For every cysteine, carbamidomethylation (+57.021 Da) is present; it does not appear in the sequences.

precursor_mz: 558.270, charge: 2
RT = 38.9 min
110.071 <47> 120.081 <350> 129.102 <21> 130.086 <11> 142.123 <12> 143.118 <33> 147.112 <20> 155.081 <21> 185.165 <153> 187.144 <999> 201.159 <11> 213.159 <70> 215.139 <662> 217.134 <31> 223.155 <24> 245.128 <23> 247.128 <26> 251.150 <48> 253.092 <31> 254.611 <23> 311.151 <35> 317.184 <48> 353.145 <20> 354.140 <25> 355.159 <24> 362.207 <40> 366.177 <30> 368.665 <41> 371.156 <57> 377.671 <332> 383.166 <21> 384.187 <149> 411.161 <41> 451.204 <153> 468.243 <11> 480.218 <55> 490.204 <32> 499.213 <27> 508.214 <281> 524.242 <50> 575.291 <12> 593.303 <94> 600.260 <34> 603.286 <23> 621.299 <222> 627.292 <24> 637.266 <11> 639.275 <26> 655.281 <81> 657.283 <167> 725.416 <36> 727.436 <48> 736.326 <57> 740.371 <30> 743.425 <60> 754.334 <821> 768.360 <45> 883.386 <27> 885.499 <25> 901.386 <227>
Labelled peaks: 247.128: y2 +ID; 384.187: y3 +H; 499.213: y4 +D; 600.260: y5 +T; 657.283: y6 +G; 754.334: y7 +P; 377.671: y7(2+); 451.204: y8(2+) +F; 215.139: b2 +TL; 362.207: b3 +F; 366.177: y3-18; 639.275: y6-18; 736.326: y7-18; 368.665: y7-18(2+); 883.386: y8-18; 187.144: a2; 155.081: internal-PG; 217.134: internal-FP-28; 223.155: internal-HI-28; 245.128: internal-FP; 251.150: internal-HI; 253.092: internal-DH; 354.140: internal-TDH; 371.156: internal-PGTD; 411.161: internal-GTDH; 508.214: internal-PGTDH; 621.299: internal-PGTDHI; 110.071: H immonium; 120.081: F immonium
ID: TLFPGTDHID
Confidence: firm, 99%
Other contenders: -
Modifications: none
Formula: C50H74N12O17
Monoisotopic mass: 1114.5295 Da
Backbone bonds with an ion: 7 of 9
Residues the ladder does not order: T1-L2, I9-D10

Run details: Origin (species): Homo sapiens. Tandem mass spectra were obtained by HCD.